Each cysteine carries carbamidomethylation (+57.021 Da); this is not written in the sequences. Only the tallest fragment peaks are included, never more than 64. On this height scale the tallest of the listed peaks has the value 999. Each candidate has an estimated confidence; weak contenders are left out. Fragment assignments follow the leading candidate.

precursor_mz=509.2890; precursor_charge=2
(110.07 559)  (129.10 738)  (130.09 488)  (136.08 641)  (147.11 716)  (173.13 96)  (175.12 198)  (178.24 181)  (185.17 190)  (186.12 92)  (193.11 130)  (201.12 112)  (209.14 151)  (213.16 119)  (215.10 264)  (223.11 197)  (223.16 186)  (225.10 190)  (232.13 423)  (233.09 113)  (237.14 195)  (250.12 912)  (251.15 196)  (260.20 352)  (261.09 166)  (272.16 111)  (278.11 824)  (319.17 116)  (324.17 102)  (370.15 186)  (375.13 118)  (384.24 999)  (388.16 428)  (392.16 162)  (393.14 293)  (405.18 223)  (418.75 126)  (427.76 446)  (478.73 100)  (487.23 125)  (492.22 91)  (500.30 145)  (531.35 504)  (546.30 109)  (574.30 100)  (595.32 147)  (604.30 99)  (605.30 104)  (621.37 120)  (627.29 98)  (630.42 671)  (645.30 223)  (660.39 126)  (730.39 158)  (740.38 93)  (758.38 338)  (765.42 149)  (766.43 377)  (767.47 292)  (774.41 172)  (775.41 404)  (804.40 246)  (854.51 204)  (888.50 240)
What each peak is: 147.11 = y1 +K | 260.20 = y2 +L | 531.35 = y5 +TGL | 630.42 = y6 +V | 384.24 = y7(2+) +H | 854.51 = y8 +S | 427.76 = y8(2+) | 388.16 = b3 +YSH | 487.23 = b4 +V | 645.30 = b6 +TG | 758.38 = b7 +L | 129.10 = y1-H2O | 130.09 = y1-NH3 | 418.75 = y8-H2O(2+) | 233.09 = b2-H2O | 370.15 = b3-H2O | 627.29 = b6-H2O | 740.38 = b7-H2O | 223.11 = a2 | 730.39 = a7 | 173.13 = int(VT-CO) | 201.12 = int(VT) | 209.14 = int(HV-CO) | 225.10 = int(SH) | 237.14 = int(HV) | 272.16 = int(TGL) | 324.17 = int(SHV) | 110.07 = immonium H | 136.08 = immonium Y
Candidate sequences: {"YSHVTGLLK": "99%"}
Mods: none | Elemental formula: C47H76N12O13 | Error: -2.0 ppm | Explained intensity: 54% | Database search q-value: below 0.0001 | Observed mass: 1016.563 Da | Residues whose order the peaks leave open: T5-G6

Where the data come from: The sample comes from Moorella thermoacetica ATCC 39073. The sample: strain: ATCC 39073. For digestion, trypsin was used. Fragment spectra were generated by HCD and measured on Orbitrap Fusion Lumos.